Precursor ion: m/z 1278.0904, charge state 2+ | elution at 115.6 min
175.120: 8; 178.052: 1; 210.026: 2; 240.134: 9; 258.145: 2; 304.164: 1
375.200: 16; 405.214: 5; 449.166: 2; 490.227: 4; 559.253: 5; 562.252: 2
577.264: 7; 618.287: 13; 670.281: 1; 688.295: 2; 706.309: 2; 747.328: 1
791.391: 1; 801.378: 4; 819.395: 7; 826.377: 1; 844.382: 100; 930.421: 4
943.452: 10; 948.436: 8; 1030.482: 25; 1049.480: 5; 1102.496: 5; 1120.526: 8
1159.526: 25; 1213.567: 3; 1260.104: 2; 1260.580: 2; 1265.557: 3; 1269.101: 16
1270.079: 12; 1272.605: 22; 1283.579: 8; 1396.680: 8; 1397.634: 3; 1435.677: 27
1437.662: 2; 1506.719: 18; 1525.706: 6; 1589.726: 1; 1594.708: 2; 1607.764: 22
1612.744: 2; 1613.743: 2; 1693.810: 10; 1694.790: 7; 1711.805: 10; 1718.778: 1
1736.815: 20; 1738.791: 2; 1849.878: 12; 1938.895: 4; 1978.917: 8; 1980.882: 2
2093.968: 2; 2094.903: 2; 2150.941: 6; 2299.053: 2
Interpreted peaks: y8 (844.38) | y13 (1435.68) | y10 (1030.48) | y11 (1159.53) | y15 (1607.76) | y12 (1272.61) | y16 (1736.82) | y14 (1506.72) | y3 (375.20) | p-H2O++ (1269.10) | y6 (618.29) | y17 (1849.88) | b15 (1711.81) | y9 (943.45) | b15-H2O (1693.81) | b2-H2O (240.13) | b10 (1120.53) | y1 (175.12) | b11 (1283.58) | b8 (948.44) | y18 (1978.92) | b12 (1396.68) | b7 (819.40) | b5 (577.26) | b15-NH3 (1694.79) | b13 (1525.71) | b5-H2O (559.25) | b9 (1049.48) | b10-H2O (1102.50) | b3 (405.21) | b8-H2O (930.42) | b7-H2O (801.38) | y4 (490.23) | b11-H2O (1265.56) | y22++ (1213.57) | b6-H2O (688.30) | int(FGDE) (449.17) | b6 (706.31) | y19 (2093.97) | b14 M+1 (1613.74) | b2 (258.15) | b14 (1612.74) | b14-H2O (1594.71) | y15-H2O (1589.73) | y16-H2O (1718.78) | a7 (791.39) | y7 (747.33) | y2 (304.16) | y8-H2O (826.38)
Hits:
1. EKFGDELETAYLESVPEGADAER - 0.99
Formula: C110H167N27O43 | Calculated mass: 2554.1711 Da | Share of listed intensity explained: 92% | Backbone bonds with an ion: 21 of 22 | Order not fixed by the main ion series: G18-A19

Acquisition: The digest was prepared with trypsin. Data acquired on Q Exactive.